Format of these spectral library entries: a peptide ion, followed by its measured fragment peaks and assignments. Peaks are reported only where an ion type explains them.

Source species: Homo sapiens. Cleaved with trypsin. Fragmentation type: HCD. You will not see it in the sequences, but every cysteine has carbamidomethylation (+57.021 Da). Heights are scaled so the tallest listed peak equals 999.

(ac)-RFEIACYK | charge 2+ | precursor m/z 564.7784
120.080 = 116 = immonium F
129.102 = 585 = y1-H2O
130.086 = 314 = y1-NH3
133.043 = 487 = immonium C(cam)
136.076 = 999 = immonium Y
147.113 = 818 = y1
310.176 = 549 = y2
330.179 = 132 = b5^2
470.205 = 228 = y3
475.233 = 204 = b3
541.245 = 184 = y4
555.780 = 86 = precursor-H2O^2
556.262 = 170 = precursor-NH3^2
588.313 = 235 = b4
631.354 = 140 = a5
654.326 = 91 = y5
659.351 = 716 = b5
783.372 = 105 = y6
819.382 = 818 = b6
930.443 = 106 = y7
954.449 = 489 = a7
982.444 = 344 = b7
Assignment confidence: almost certain, 99%

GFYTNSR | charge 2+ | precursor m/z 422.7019
120.081 = 704 = immonium F
136.076 = 594 = immonium Y
175.120 = 97 = y1
177.103 = 999 = a2
205.098 = 101 = b2
237.124 = 37 = internal YT-CO
262.151 = 91 = y2
265.118 = 25 = internal YT
359.167 = 43 = y3-NH3
376.196 = 236 = y3
477.244 = 580 = y4
622.291 = 171 = y5-H2O
640.307 = 859 = y5
Assignment confidence: almost certain, 99%

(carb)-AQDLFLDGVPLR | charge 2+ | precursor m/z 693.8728
120.081 = 272 = immonium F
158.093 = 136 = y1-NH3
175.119 = 455 = y1
197.129 = 168 = internal VP
243.108 = 184 = b2
244.092 = 436 = internal QD
341.110 = 176 = b3-NH3
358.136 = 999 = b3
368.230 = 409 = y3-NH3
385.257 = 746 = y3
471.220 = 436 = b4
484.326 = 157 = y4
541.345 = 942 = y5
618.292 = 175 = b5
656.375 = 464 = y6
769.456 = 581 = y7
916.525 = 746 = y8
1144.651 = 340 = y10
Assignment confidence: almost certain, 99%

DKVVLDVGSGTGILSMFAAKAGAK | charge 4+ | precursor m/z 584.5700
120.081 = 399 = immonium F
129.102 = 368 = y1-H2O
147.112 = 77 = y1
226.118 = 244 = b2-H2O
229.118 = 91 = internal LD
244.130 = 154 = b2
325.186 = 83 = b3-H2O
328.188 = 159 = internal VLD
343.197 = 196 = b3
346.208 = 278 = y4
414.271 = 87 = a4
442.265 = 390 = b4
474.304 = 120 = y5
491.263 = 243 = y10^2
545.341 = 367 = y6
547.806 = 442 = y11^2
555.351 = 288 = b5
616.374 = 428 = y7
670.376 = 999 = b6
703.387 = 87 = y15-NH3^2
763.447 = 563 = y8
769.447 = 80 = b7
774.917 = 364 = y17-H2O^2
783.918 = 176 = y17^2
894.483 = 294 = y9
981.517 = 582 = y10
1094.606 = 459 = y11
Assignment confidence: almost certain, 99%